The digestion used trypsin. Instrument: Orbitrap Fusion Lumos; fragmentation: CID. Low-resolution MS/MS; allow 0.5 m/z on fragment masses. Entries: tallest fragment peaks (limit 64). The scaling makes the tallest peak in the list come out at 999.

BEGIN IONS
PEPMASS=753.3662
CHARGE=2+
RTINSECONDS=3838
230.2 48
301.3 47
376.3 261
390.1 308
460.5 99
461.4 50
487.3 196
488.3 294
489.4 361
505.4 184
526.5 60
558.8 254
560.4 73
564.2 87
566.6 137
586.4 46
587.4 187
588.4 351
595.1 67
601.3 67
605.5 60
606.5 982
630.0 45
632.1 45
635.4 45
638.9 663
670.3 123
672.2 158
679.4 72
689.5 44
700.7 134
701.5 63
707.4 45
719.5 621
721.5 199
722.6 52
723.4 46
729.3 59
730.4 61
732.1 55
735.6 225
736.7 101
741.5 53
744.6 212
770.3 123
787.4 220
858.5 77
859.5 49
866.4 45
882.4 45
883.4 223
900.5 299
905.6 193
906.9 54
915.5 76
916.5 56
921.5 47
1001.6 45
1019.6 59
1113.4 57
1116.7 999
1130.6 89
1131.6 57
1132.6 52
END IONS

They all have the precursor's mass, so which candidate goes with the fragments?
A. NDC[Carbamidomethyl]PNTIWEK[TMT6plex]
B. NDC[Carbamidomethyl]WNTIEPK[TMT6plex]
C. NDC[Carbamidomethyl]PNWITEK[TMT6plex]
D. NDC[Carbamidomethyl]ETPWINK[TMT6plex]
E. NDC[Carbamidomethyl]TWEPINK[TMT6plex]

Pick C, NDC[Carbamidomethyl]PNWITEK[TMT6plex]. Compare the matched b and y ions: 13 for A, 7 for B, 17 for C, 7 for D and 8 for E.

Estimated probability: 99%
Fragment assignments: 230.2: b(2); 376.3: y(1); 390.1: b(3); 487.3: b(4) or y(2)-H2O; 488.3: y(2)-NH3; 505.4: y(2); 558.8: y(7)^2+; 588.4: y(3)-H2O; 601.3: b(5); 606.5: y(3); 638.9: y(8)^2+; 701.5: y(4)-H2O; 719.5: y(4); 744.6: prec-H2O^2+; 770.3: b(6)-NH3; 787.4: b(6); 882.4: b(7)-H2O; 883.4: b(7)-NH3; 900.5: b(7); 905.6: y(5); 1019.6: y(6); 1116.7: y(7); 1130.6: b(9); 1131.6: b(9) iso1